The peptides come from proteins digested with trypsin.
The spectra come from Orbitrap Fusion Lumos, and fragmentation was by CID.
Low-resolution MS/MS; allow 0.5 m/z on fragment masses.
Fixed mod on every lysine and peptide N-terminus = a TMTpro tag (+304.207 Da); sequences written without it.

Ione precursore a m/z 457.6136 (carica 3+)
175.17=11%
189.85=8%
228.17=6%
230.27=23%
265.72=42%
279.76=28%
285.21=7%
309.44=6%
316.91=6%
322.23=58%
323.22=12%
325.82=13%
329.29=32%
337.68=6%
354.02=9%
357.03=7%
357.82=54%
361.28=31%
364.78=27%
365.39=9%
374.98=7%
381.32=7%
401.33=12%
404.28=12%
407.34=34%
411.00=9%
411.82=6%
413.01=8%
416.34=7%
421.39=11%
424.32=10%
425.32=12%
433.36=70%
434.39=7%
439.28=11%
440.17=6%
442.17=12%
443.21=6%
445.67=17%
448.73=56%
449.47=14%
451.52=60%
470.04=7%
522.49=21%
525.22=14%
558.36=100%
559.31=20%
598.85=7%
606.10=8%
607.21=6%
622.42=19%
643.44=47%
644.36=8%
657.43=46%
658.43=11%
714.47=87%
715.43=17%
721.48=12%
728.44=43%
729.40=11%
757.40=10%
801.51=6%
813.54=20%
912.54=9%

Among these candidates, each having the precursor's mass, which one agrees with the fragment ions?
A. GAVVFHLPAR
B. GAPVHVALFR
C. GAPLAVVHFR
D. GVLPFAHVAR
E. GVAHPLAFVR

C, sequence GAPLAVVHFR. The counts of b and y ions that match are 5 for A, 7 for B, 18 for C, 2 for D and 4 for E.

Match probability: 0.99
Interpreted peaks:
y1: 175.17
y3(2+): 230.27
y4(2+): 279.76
y2: 322.23
y5(2+): 329.29
b5(2+): 357.82
y6(2+): 364.78
b6(2+): 407.34
y7(2+): 421.39
b2: 433.36
b2+i: 434.39
y8(2+): 470.04
b8(2+): 525.22
y4: 558.36
y4+i: 559.31
b9(2+): 598.85
b4: 643.44
b4+i: 644.36
y5: 657.43
y5+i: 658.43
b5: 714.47
b5+i: 715.43
y6: 728.44
y6+i: 729.40
b6: 813.54
b7: 912.54